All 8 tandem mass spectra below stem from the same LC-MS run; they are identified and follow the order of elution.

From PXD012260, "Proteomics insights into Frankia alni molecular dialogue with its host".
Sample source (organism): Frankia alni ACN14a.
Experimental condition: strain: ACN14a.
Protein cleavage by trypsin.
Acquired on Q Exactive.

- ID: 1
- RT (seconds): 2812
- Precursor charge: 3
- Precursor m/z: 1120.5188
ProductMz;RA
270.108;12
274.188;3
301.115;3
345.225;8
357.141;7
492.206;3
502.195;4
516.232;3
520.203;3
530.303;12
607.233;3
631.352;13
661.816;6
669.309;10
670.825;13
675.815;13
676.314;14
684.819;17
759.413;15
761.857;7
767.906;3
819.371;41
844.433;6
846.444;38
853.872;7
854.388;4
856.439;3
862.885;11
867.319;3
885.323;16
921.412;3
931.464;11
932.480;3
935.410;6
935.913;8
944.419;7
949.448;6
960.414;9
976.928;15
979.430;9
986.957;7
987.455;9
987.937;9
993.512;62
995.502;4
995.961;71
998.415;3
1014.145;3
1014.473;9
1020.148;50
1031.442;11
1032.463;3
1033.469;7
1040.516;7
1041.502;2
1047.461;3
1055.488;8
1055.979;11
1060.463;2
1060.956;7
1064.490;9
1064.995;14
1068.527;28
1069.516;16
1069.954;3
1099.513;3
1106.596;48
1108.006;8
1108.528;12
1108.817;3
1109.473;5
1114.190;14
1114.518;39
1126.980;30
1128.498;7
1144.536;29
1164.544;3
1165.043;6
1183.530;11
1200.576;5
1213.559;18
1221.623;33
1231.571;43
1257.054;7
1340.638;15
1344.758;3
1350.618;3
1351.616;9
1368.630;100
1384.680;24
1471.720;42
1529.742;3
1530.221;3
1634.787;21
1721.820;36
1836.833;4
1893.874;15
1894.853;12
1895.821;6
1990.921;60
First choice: NADPDRYQALSHPGDSYSYDIFSQTGQAVR isolated at M+1 (99%)
Modifications: none; Calculated mass: 3357.5287 Da; Share of listed intensity explained: 80%; Bond coverage: 21 of 29; From protein: Alpha/beta hydrolase domain-containing protein (FRAAL0319, Q0RTV3)
Annotated peaks:
ion	m/z
internal PGD	270.108
y2	274.188
b3	301.115
y3	345.225
internal PGDS	357.141
b9 2+	516.232
internal PGDSY	520.203
y5	530.303
internal PGDSYS	607.233
y6	631.352
b12-H2O 2+	675.815
b12-H2O 2+ isotope	676.314
b12 2+	684.819
y7	759.413
b14 2+	761.857
b15 2+	819.371
y8	846.444
b16-H2O 2+	853.872
b16 2+	862.885
b17-H2O 2+	935.410
b17-NH3 2+	935.913
b17 2+	944.419
b8	960.414
y18-H2O 2+	986.957
y18-NH3 2+	987.455
b18 2+	987.937
y9	993.512
y18 2+	995.961
y27 3+	1020.148
y19-H2O 2+	1055.488
y19-NH3 2+	1055.979
b19-H2O 2+	1060.463
b19-NH3 2+	1060.956
y19 2+	1064.490
y19 2+ isotope	1064.995
y10	1106.596
y20 2+	1108.006
prec-H2O 3+	1114.190
prec-NH3 3+	1114.518
b20 2+	1126.980
b10	1144.536
y21 2+	1164.544
y21 2+ isotope	1165.043
b21 2+	1183.530
b11-H2O	1213.559
y11	1221.623
b11	1231.571
b22 2+	1257.054
a12	1340.638
b12-H2O	1350.618
b12-NH3	1351.616
b12	1368.630
y12	1384.680
y13	1471.720
y14	1634.787
y15	1721.820
y16	1836.833
y17	1893.874
y18	1990.921

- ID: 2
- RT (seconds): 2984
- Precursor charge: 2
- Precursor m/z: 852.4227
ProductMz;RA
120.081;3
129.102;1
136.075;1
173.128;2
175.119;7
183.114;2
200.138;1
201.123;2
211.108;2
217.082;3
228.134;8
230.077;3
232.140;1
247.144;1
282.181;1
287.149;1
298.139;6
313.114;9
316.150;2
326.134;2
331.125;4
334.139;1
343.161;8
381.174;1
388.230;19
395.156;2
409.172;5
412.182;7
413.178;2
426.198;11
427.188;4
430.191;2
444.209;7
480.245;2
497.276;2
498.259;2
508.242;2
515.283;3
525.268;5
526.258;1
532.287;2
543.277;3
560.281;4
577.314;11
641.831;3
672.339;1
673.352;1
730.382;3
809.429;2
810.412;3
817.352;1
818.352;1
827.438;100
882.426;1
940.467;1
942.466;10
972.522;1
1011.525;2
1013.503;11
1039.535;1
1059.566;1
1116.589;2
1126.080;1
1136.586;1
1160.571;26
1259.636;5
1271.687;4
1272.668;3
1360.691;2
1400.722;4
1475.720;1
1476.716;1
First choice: LNDTVFADPGLGDGGVR isolated at M+1 (99%)
Modifications: none; Calculated mass: 1701.8322 Da; Share of listed intensity explained: 78%; Bond coverage: 11 of 16; From protein: MarR-family transcriptional regulator (FRAAL5864, Q0RDH3)
Annotated peaks:
ion	m/z
imm. F	120.081
internal TV-CO	173.128
y1	175.119
internal TV-H2O	183.114
a2	200.138
internal TV	201.123
b2-NH3	211.108
internal DT	217.082
b2	228.134
internal ND	230.077
internal VF	247.144
internal DTV-H2O	298.139
internal NDT-H2O	313.114
internal DTV	316.150
b3-NH3	326.134
internal NDT	331.125
internal FAD	334.139
b3	343.161
y4	388.230
b4-H2O	426.198
internal NDTV	430.191
b4	444.209
a5	515.283
b5-H2O	525.268
b5	543.277
y6	560.281
b6-H2O	672.339
y8	730.382
y9-H2O	809.429
y9-NH3	810.412
y9	827.438
y10	942.466
y11	1013.503
y12	1160.571
y13	1259.636
y14	1360.691
y15	1475.720
y15 isotope	1476.716

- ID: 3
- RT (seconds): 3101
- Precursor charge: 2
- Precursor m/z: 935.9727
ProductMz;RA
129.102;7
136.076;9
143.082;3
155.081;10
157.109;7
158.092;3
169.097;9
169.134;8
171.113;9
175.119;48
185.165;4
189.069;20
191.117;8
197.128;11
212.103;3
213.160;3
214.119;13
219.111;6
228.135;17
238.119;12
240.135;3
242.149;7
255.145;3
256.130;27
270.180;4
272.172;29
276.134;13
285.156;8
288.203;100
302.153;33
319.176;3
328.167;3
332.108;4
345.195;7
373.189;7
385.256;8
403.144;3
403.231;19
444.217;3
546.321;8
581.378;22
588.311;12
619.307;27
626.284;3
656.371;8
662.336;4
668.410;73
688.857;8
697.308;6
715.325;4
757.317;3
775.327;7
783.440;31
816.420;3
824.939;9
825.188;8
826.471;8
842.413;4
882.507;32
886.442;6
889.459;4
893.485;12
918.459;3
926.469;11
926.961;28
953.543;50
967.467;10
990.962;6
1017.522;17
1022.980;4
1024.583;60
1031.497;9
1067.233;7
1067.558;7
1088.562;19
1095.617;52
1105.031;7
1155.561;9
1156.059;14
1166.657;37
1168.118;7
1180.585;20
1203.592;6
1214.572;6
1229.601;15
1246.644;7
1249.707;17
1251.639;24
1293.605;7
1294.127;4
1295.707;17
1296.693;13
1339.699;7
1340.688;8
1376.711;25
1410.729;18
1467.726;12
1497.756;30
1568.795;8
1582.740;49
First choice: MGLASDEAAAAVDSPVLPR isolated at M+1 (99%)
Modifications: none; Calculated mass: 1868.9302 Da; Share of listed intensity explained: 50%; Bond coverage: 16 of 18; From protein: Methylitaconate delta2-delta3-isomerase (FRAAL5281, Q0RF37)
Annotated peaks:
ion	m/z
internal AA	143.082
y1-H2O	157.109
y1-NH3	158.092
internal PV-CO	169.134
internal GL	171.113
y1	175.119
internal VL-CO	185.165
b2	189.069
internal PV	197.128
internal VL	213.160
internal AAA	214.119
internal GLA	242.149
y2-NH3	255.145
y2	272.172
internal AAAA	285.156
b3	302.153
internal SDE	332.108
a4	345.195
b4	373.189
y3	385.256
internal ASDE	403.144
y5	581.378
y6	668.410
b8-H2O	757.317
b8	775.327
y7	783.440
y8	882.507
prec-H2O 2+	926.469
prec-NH3 2+	926.961
y9	953.543
y10	1024.583
y11	1095.617
y12	1166.657
y13	1295.707
y14	1410.729
y15	1497.756
y16	1568.795

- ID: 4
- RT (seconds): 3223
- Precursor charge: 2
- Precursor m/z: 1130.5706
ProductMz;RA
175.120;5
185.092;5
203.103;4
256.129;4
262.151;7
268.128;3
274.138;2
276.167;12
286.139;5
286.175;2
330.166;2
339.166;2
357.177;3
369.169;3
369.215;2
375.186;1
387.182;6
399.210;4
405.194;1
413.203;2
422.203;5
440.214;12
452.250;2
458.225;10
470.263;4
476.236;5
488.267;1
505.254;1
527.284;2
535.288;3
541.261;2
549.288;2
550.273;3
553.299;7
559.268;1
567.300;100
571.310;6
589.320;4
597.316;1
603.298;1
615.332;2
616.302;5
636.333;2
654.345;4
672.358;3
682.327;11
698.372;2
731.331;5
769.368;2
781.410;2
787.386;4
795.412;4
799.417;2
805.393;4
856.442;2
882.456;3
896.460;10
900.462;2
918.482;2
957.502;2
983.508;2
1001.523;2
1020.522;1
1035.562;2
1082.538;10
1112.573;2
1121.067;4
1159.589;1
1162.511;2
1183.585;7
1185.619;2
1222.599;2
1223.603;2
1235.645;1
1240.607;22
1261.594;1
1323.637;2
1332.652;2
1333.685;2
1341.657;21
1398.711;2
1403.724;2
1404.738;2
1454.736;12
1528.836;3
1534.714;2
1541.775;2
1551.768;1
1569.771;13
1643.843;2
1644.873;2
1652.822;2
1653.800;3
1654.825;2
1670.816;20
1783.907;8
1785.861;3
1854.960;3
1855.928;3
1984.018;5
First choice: TTTTALTDLTGTWTIDPAHSR isolated at M+1 (99%)
Modifications: none; Calculated mass: 2258.1179 Da; Share of listed intensity explained: 68%; Bond coverage: 17 of 20; From protein: Lipid/polyisoprenoid-binding YceI-like domain-containing protein (FRAAL1996, Q0RP88)
Annotated peaks:
ion	m/z
y1	175.120
b2-H2O	185.092
b2	203.103
internal TTA-H2O	256.129
y2	262.151
internal TTA	274.138
b3-H2O	286.139
internal TAL	286.175
internal LTD	330.166
internal TTTA	375.186
y3	399.210
b4	405.194
b5-H2O	458.225
b5	476.236
y5-H2O	549.288
y5-NH3	550.273
y5	567.300
b6-H2O	571.310
b6	589.320
b7-H2O	672.358
y6	682.327
b8-H2O	787.386
y7	795.412
b8	805.393
y8	896.460
b9-H2O	900.462
b9	918.482
b10-H2O	1001.523
y9	1082.538
prec-H2O 2+	1121.067
b12-H2O	1159.589
y10	1183.585
y11-H2O	1222.599
y11-H2O isotope	1223.603
y11	1240.607
y12-H2O	1323.637
y12	1341.657
y13	1454.736
y14-H2O	1551.768
y14	1569.771
y15-NH3	1653.800
y15	1670.816
y16	1783.907

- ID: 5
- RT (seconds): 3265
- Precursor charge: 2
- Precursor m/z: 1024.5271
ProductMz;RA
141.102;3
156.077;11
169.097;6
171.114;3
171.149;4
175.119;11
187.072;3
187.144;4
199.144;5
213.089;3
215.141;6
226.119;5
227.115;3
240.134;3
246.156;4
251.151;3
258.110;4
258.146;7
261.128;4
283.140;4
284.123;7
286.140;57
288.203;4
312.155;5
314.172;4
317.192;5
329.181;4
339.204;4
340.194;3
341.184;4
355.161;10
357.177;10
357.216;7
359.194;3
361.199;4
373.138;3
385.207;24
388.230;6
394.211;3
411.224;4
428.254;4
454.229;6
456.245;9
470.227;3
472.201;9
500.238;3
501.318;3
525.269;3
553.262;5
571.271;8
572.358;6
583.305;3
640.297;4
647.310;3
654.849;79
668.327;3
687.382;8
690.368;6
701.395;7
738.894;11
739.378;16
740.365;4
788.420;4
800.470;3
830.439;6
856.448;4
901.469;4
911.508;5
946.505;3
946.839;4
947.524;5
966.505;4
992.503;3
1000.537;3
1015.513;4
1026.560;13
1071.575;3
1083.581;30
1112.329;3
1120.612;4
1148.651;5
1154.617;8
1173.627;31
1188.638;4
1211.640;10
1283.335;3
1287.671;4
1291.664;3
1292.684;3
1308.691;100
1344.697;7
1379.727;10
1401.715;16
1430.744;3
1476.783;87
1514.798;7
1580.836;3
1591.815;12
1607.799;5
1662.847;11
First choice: ADVVADPAPGAGPVEEALAAAR isolated at M+1 (99%)
Modifications: none; Calculated mass: 2046.0382 Da; Share of listed intensity explained: 67%; Bond coverage: 18 of 21; From protein: Uncharacterized stress protein (FRAAL4828, Q0RGB9)
Annotated peaks:
ion	m/z
internal PA-CO	141.102
internal PA	169.097
internal VA	171.114
internal VV-CO	171.149
y1	175.119
b2	187.072
internal VV	199.144
internal DP	213.089
internal APG	226.119
y2	246.156
a3	258.146
internal PGAG	283.140
internal ADP	284.123
b3	286.140
internal DVV	314.172
y3	317.192
internal ADPA	355.161
a4	357.216
b4	385.207
y4	388.230
internal PAPGA	394.211
a5	428.254
b5	456.245
y5	501.318
b6-H2O	553.262
b6	571.271
y14 2+	654.849
b7	668.327
y15 2+	690.368
y7	701.395
y16 2+	738.894
y8	830.439
prec-NH3 2+	1015.513
y10	1026.560
y11	1083.581
y12	1154.617
y13	1211.640
y14-NH3	1291.664
y14	1308.691
y15	1379.727
y16	1476.783
y17	1591.815
y18	1662.847

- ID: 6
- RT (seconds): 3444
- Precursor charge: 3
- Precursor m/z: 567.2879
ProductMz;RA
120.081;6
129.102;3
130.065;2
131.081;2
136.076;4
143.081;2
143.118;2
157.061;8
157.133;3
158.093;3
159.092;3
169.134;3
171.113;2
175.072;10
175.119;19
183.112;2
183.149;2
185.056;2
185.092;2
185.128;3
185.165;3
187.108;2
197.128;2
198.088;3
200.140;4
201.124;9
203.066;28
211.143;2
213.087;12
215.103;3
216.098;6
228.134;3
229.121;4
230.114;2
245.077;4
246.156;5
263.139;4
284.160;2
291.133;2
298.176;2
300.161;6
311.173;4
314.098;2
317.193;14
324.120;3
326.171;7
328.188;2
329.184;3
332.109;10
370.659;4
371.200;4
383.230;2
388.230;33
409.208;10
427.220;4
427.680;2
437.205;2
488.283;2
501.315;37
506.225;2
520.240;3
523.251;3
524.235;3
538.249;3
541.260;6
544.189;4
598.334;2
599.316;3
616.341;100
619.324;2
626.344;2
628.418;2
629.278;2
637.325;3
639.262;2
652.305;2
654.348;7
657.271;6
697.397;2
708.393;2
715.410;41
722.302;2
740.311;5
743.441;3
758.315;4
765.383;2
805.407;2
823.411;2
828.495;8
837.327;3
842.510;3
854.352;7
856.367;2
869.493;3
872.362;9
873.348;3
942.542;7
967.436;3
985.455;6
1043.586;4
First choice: SDEPDLTNLVDLAAAR (99%)
Modifications: none; Calculated mass: 1698.8424 Da; Share of listed intensity explained: 75%; Bond coverage: 13 of 15; From protein: Probable allantoicase (alc, Q0RQQ6)
Annotated peaks:
ion	m/z
internal AA	143.081
internal LA-CO	157.133
y1-NH3	158.093
a2	175.072
y1	175.119
b2-H2O	185.056
internal PD-CO	185.092
internal LA	185.128
internal VD-CO	187.108
internal TN-H2O	198.088
internal NL-CO	200.140
b2	203.066
internal PD	213.087
internal VD	215.103
internal TN	216.098
internal NL	228.134
internal DE	245.077
y2	246.156
internal LTN-H2O	311.173
b3-H2O	314.098
y3	317.193
internal PDL	326.171
internal LVD	328.188
internal LTN	329.184
b3	332.109
y4-NH3	371.200
y4	388.230
internal PDLT	427.220
y5	501.315
internal PDLTN	541.260
b5	544.189
y6-H2O	598.334
y6-NH3	599.316
y6	616.341
a6	629.278
b6-H2O	639.262
internal PDLTNL	654.348
b6	657.271
y7-H2O	697.397
y7	715.410
b7-H2O	740.311
b7	758.315
y8	828.495
b8-H2O	854.352
b8	872.362
y9	942.542
b9-H2O	967.436
b9	985.455
y10	1043.586

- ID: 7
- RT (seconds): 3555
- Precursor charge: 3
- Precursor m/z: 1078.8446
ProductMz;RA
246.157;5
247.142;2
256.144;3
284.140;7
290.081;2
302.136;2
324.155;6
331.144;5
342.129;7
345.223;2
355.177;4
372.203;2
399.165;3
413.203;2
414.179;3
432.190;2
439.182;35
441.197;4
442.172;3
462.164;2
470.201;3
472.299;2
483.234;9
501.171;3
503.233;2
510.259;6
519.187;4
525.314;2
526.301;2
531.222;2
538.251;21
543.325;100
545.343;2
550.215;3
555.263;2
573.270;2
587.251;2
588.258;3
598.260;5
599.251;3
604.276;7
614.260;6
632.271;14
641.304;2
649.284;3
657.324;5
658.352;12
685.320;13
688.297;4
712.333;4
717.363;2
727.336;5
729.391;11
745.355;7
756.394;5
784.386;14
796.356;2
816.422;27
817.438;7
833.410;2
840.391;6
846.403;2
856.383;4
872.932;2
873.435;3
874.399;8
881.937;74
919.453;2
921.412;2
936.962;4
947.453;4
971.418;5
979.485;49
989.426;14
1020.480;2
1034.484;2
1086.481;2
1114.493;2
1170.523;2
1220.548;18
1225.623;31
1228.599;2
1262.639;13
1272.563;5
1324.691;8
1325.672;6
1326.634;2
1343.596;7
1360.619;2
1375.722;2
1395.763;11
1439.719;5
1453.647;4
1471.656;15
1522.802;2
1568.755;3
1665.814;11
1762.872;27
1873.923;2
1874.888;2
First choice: TAEC[Carbamidomethyl]GILEDPWAQPPEDVFVYSADPTVAR isolated at M+1 (99%)
Modifications: carbamidomethylation on C4; Calculated mass: 3232.5023 Da; Share of listed intensity explained: 78%; Bond coverage: 23 of 28; From protein: Argininosuccinate synthase (argG, Q0RFB2)
Annotated peaks:
ion	m/z
y2	246.157
internal PW-CO	256.144
internal PW	284.140
internal EC[Carbamidomethyl]	290.081
b3	302.136
internal PPE	324.155
internal C[Carbamidomethyl]GI	331.144
internal EDP	342.129
y3	345.223
internal PWA	355.177
internal DPW	399.165
internal DPTV	413.203
internal PPED	439.182
internal PEDV	441.197
b4	462.164
internal DPWA	470.201
internal PWAQ	483.234
b5-H2O	501.171
b5	519.187
y5-H2O	525.314
y5-NH3	526.301
internal PPEDV	538.251
y5	543.325
a6	604.276
b6-H2O	614.260
b6	632.271
y6	658.352
internal PPEDVF	685.320
a7	717.363
y7	729.391
b7	745.355
y8	816.422
y15 2+	833.410
a8	846.403
b8-H2O	856.383
y16-H2O 2+	872.932
y16-H2O 2+ isotope	873.435
b8	874.399
y16 2+	881.937
y17-H2O 2+	936.962
b9-H2O	971.418
y9	979.485
b9	989.426
b10	1086.481
y11	1225.623
b11	1272.563
y12	1324.691
b12	1343.596
y13	1439.719
b13-H2O	1453.647
b13	1471.656
y14	1568.755
y15	1665.814
y16	1762.872

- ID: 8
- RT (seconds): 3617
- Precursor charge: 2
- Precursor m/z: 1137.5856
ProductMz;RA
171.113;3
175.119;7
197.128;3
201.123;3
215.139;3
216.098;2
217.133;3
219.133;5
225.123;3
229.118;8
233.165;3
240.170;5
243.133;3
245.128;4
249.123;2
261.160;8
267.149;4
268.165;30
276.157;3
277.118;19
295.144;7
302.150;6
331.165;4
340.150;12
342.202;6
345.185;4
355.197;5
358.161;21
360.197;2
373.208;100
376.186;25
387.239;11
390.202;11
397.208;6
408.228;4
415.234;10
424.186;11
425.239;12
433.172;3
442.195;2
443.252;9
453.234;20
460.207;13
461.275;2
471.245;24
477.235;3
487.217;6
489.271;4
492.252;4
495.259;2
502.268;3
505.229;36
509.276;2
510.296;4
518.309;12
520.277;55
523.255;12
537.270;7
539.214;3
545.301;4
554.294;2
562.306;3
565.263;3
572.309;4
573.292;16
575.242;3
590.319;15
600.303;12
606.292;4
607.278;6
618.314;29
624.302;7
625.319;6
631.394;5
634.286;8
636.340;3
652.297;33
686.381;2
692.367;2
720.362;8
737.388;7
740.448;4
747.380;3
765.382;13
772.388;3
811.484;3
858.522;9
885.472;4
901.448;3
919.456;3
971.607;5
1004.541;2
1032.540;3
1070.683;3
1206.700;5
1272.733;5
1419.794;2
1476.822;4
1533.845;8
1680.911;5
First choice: TGGFTEFGGFSDVIGGILPVFR isolated at M+1 (90%)
Modifications: none; Calculated mass: 2272.1528 Da; Share of listed intensity explained: 8%; Bond coverage: 12 of 21; From protein: Adenosine deaminase (Adenosine aminohydrolase) (FRAAL6786, Q0RAY1)
Annotated peaks:
ion	m/z
y1	175.119
b3	216.098
y4	518.309
b6-H2O	575.242
y5	631.394
y8	858.522
y9	971.607
y10	1070.683
y12	1272.733
y13	1419.794
y14	1476.822
y15	1533.845
y16	1680.911